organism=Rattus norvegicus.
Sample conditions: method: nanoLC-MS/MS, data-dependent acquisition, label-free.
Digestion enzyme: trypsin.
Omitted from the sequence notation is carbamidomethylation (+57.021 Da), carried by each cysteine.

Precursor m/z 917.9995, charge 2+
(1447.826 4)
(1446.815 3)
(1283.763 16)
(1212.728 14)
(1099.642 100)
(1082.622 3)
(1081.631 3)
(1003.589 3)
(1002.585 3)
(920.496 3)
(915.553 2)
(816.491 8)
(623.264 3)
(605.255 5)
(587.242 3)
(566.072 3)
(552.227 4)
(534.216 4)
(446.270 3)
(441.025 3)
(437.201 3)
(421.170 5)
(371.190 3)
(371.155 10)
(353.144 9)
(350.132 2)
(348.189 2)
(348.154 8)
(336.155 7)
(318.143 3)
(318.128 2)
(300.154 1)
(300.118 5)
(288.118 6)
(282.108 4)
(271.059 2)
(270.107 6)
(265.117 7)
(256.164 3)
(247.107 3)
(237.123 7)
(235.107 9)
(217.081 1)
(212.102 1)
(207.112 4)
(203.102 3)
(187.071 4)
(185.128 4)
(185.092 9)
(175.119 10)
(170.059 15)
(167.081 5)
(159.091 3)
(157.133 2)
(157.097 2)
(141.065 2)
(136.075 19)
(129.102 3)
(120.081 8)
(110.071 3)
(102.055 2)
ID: ADTTYALPSVSALVSALR
Reliability: 99%
Monoisotopic mass: 1833.9836 Da; Error: +0.4 ppm; Cleavages seen: 11 of 17; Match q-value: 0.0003; Organism: Rattus norvegicus
Peak assignments: immonium Y (136.075) | int. PS-CO (157.097) | int. AL-CO (157.133) | int. PS-H2O (167.081) | y1 (175.119) | int. PS (185.092) | int. AL (185.128) | b2 (187.071) | int. TT (203.102) | int. YA-CO (207.112) | int. DT (217.081) | int. YA (235.107) | int. TY-CO (237.123) | int. TY-H2O (247.107) | int. TY (265.117) | b3-H2O (270.107) | b3 (288.118) | int. DTT-H2O (300.118) | int. DTT (318.128) | int. TYA-H2O (318.143) | int. TYA (336.155) | int. YAL (348.189) | b4-H2O (371.155) | int. PSVS (371.190) | int. TTYA (437.201) | y4 (446.270) | b5-H2O (534.216) | b5 (552.227) | b6-H2O (605.255) | b6 (623.264) | y8 (816.491) | y9 (915.553) | y10 (1002.585) | y10 M+1 (1003.589) | y11-H2O (1081.631) | y11-NH3 (1082.622) | y11 (1099.642) | y12 (1212.728) | y13 (1283.763) | y14 (1446.815) | y14 M+1 (1447.826)